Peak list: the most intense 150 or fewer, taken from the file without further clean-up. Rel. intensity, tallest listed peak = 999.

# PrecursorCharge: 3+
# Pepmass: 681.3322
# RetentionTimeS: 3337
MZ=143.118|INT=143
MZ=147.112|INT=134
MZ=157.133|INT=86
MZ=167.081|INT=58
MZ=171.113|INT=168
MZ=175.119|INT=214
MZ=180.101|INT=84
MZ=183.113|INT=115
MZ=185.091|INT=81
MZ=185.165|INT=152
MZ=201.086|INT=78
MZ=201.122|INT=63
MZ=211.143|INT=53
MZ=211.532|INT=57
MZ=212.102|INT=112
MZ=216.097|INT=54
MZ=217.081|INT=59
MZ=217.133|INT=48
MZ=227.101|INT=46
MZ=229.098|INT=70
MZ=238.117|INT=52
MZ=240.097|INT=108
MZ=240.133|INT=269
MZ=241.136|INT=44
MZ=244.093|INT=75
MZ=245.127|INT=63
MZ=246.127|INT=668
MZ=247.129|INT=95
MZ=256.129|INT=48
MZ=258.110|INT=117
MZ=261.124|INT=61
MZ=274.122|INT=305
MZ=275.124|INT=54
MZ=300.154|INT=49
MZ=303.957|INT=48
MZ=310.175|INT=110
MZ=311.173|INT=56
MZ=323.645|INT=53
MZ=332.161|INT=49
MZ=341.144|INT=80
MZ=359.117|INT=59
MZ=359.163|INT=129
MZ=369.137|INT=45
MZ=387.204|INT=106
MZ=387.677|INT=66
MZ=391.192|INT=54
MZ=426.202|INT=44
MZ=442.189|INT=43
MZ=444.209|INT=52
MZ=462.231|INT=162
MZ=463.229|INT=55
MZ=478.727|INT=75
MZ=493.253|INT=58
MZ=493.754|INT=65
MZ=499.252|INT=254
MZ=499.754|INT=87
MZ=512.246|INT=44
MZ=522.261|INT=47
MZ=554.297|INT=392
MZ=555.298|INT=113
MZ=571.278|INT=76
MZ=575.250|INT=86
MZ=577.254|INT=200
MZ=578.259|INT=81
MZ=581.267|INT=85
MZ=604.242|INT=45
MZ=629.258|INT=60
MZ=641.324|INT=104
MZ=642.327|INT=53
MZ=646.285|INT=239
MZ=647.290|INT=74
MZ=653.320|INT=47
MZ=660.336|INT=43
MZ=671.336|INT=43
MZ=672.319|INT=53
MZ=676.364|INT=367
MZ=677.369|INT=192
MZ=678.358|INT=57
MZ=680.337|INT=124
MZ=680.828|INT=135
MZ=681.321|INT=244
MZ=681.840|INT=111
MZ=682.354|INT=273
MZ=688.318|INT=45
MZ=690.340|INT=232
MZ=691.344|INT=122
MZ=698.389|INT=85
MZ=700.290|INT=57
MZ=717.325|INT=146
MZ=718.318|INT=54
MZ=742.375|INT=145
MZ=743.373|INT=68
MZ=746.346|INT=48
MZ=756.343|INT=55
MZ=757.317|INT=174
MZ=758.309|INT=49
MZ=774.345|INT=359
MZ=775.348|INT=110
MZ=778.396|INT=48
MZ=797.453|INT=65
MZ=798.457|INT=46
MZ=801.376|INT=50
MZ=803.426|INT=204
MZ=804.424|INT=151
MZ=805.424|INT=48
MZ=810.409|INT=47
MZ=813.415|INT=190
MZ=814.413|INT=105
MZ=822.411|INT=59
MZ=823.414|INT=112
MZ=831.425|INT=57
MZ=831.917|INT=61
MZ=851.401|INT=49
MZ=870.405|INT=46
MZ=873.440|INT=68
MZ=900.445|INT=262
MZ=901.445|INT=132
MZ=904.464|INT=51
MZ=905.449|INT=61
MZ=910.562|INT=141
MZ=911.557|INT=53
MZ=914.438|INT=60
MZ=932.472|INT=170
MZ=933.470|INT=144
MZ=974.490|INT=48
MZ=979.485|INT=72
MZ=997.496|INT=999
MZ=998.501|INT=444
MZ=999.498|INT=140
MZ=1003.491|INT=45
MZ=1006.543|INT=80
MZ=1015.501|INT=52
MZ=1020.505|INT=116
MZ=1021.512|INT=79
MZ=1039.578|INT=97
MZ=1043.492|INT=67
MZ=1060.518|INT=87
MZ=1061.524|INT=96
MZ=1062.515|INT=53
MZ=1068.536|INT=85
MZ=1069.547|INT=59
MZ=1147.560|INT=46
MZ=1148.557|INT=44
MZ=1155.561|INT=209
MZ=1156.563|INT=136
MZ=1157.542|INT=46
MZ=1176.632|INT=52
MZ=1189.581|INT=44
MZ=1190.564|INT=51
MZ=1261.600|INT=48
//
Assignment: IM(ox)AENAAGISAPSATSPFYK 99%
Mods: oxidation on M2
Elemental formula: C90H140N22O30S
Monoisotopic mass: 2040.9826 Da
Precursor mass error: -3.9 ppm
Explained intensity: 38%
Precursor neutral mass: 2040.975 Da
Order not shown by the fragments: I1-M2, E4-N5, P17-F18
Peak identities: 997.496 = y9 | 998.501 = y9 isotope | 554.297 = y4 | 774.345 = b8 | 900.445 = y8 | 499.252 = y9^2 | 646.285 = b6 | 690.340 = y14-NH3^2 | 1155.561 = y11 | 813.415 = y7 | 757.317 = b8-NH3 | 717.325 = b7 | 742.375 = y6 | 999.498 = y9 2nd isotope | 1156.563 = y11 isotope | 147.112 = y1 | 901.445 = y8 isotope | 555.298 = y4 isotope | 775.348 = b8 isotope | 310.175 = y2 | 814.413 = y7 isotope | 641.324 = y5 | 499.754 = y9^2 isotope | 575.250 = b5 | 1068.536 = y10 | 647.290 = b6 isotope | 979.485 = y9-H2O | 743.373 = y6 isotope | 261.124 = b2 | 629.258 = b6-NH3 | 1069.547 = y10 isotope | 700.290 = b7-NH3 | 756.343 = b8-H2O | 642.327 = y5 isotope | 238.117 = internal SAP-H2O | 444.209 = internal PSATS | 332.161 = b3 | 746.346 = a8 | 256.129 = internal SAP | 653.320 = b7-CH4SO | 870.405 = b9-NH3

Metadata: The sample was taken from Mus musculus. Proteolysis was carried out with trypsin. Fragmentation by HCD; spectra measured on Q Exactive HF.